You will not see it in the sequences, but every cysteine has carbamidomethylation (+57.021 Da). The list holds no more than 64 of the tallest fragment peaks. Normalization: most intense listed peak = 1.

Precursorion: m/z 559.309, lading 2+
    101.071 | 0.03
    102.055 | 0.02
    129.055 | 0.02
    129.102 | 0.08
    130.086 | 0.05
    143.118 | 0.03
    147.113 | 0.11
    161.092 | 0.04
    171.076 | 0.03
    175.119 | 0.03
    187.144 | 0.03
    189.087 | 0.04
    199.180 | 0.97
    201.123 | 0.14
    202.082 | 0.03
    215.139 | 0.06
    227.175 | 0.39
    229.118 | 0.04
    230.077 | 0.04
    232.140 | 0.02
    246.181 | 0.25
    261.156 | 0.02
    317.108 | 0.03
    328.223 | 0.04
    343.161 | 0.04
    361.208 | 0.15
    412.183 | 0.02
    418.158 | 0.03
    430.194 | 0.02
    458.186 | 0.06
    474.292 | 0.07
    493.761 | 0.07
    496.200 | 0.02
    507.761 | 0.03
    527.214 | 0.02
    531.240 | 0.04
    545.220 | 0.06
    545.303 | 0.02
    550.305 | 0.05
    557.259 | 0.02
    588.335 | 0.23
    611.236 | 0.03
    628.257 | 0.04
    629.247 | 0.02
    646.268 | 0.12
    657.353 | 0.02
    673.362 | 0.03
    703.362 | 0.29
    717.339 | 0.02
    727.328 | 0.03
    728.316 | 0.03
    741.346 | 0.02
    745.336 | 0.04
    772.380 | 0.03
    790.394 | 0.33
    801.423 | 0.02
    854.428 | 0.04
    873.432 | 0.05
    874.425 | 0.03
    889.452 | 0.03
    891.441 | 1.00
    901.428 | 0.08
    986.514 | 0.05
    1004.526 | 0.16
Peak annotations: 147.113 [y1 +K], 246.181 [y2 +V], 361.208 [y3 +D], 474.292 [y4 +I], 588.335 [y5 +N], 703.362 [y6 +N(+0.98)], 790.394 [y7 +S], 891.441 [y8 +T], 1004.526 [y9 +L], 227.175 [b2 +IL], 328.223 [b3 +T], 129.102 [y1-H2O], 130.086 [y1-NH3], 772.380 [y7-H2O], 873.432 [y8-H2O], 986.514 [y9-H2O], 493.761 [y9-H2O^2], 854.428 [b8-H2O], 199.180 [a2], 550.305 [prec-H2O^2], 161.092 [internal-TS-CO], 171.076 [internal-TS-H2O], 187.144 [internal-LT-CO], 189.087 [internal-TS], 201.123 [internal-ID-CO], 202.082 [internal-N(+0.98)N-CO], 215.139 [internal-LT], 229.118 [internal-ID], 230.077 [internal-N(+0.98)N], 317.108 [internal-SN(+0.98)N], 343.161 [internal-N(+0.98)NI], 418.158 [internal-TSN(+0.98)N], 430.194 [internal-SN(+0.98)NI], 458.186 [internal-N(+0.98)NID]
Best match: ILTSN(+0.98)NIDVK (confidence 98%)
Formula: C48H84N12O18
Monoisotopic mass: 1116.6027 Da
Share of listed intensity explained: 84%
Organism: Homo sapiens
Measured neutral mass: 1116.603 Da

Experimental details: The specimen is from Homo sapiens. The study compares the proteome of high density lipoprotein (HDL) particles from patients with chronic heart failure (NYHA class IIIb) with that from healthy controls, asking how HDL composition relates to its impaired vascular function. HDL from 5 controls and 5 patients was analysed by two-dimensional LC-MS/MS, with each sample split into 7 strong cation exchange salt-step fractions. Sample conditions: material: high density lipoprotein (HDL) particles; clinical group: chronic heart failure, NYHA class IIIb; fraction: SCX salt step 2 mM; method: 2D SCX/RP LC-MS/MS, Q Exactive. Dissociation method: HCD.